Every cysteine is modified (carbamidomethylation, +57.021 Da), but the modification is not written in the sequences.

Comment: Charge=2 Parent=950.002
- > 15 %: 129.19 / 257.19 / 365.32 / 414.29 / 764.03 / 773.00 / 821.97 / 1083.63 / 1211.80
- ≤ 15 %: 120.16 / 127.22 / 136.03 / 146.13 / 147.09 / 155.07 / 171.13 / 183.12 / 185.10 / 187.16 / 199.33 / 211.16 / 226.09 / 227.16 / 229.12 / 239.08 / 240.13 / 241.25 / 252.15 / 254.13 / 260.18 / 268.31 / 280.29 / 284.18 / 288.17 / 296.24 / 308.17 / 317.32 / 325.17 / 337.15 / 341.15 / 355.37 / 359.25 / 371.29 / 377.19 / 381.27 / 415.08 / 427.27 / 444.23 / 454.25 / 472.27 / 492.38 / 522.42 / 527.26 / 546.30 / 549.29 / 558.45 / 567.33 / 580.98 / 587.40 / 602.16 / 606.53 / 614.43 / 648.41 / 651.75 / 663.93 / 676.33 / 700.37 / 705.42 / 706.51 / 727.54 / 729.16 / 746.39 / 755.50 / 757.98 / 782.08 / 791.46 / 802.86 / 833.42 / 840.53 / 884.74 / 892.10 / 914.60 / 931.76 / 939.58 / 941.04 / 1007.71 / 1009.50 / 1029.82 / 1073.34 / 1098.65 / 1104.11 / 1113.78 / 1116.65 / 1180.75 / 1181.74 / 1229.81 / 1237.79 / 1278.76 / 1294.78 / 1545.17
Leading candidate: QQPPLGPSSS(+79.97)LLSLPGLK, 0.50; else QQPPLGPS(+79.97)SSLLSLPGLK, 0.25; else QQPPLGPSS(+79.97)SLLSLPGLK, 0.20
Taxon: Homo sapiens
What each peak is, taking the likeliest candidate: [(821.97, "y16²⁺"), (773.00, "y16-H3PO4²⁺"), (414.29, "y4"), (1083.63, "y11-H3PO4"), (129.19, "y1-H2O"), (257.19, "b2"), (239.08, "b2-H2O"), (614.43, "y6"), (1181.74, "y11"), (727.54, "y7"), (527.26, "y5"), (1237.79, "y13-H3PO4"), (337.15, "b3-NH3"), (840.53, "y8"), (941.04, "p-H2O²⁺"), (1180.75, "y12-H3PO4"), (546.30, "b5-H2O"), (317.32, "y3"), (1007.71, "y9"), (1278.76, "y12"), (260.18, "y2"), (700.37, "b7-H2O"), (229.12, "a2")]

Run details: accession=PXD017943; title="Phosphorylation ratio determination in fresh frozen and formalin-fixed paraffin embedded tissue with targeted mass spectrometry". Sample species: Homo sapiens. Conditions of this sample: material: fresh frozen brain tissue; clinical group: glioblastoma multiforme. Analysis was carried out on Orbitrap Fusion Lumos. Fragments were measured at unit resolution, so match them within 0.5 m/z.